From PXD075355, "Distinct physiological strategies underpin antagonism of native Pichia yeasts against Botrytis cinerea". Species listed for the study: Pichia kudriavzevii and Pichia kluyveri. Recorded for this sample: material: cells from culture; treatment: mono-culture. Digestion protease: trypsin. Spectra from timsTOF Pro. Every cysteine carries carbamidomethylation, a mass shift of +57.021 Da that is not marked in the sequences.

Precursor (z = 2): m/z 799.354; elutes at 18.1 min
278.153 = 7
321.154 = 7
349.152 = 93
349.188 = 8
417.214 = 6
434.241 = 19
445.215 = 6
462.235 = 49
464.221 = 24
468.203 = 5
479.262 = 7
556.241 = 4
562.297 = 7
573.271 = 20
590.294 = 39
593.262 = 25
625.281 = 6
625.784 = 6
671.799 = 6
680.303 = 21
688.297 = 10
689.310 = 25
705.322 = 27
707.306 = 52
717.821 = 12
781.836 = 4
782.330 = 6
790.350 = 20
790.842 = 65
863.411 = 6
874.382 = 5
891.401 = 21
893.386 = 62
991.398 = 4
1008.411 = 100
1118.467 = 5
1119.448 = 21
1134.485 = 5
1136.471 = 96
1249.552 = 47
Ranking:
* YGQLQDWNEDAMK (confidence 99%)
PTMs: none | Matched intensity: 95% | Bond coverage: 11 of 12 | Precursor neutral mass: 1596.693 Da
Annotated peaks:
278.153 → y2
349.188 → y3
464.221 → y4
593.262 → y5
707.306 → y6
893.386 → y7
1008.411 → y8
1136.471 → y9
1249.552 → y10
625.281 → y10^2
689.310 → y11^2
717.821 → y12^2
349.152 → b3
462.235 → b4
590.294 → b5
705.322 → b6
891.401 → b7
1134.485 → b9
1118.467 → y9-H2O
1119.448 → y9-NH3
680.303 → y11-H2O^2
573.271 → b5-NH3
688.297 → b6-NH3
874.382 → b7-NH3
321.154 → a3
434.241 → a4
562.297 → a5
863.411 → a7
790.350 → p-H2O^2
790.842 → p-NH3^2
625.784 → y10^2 M+1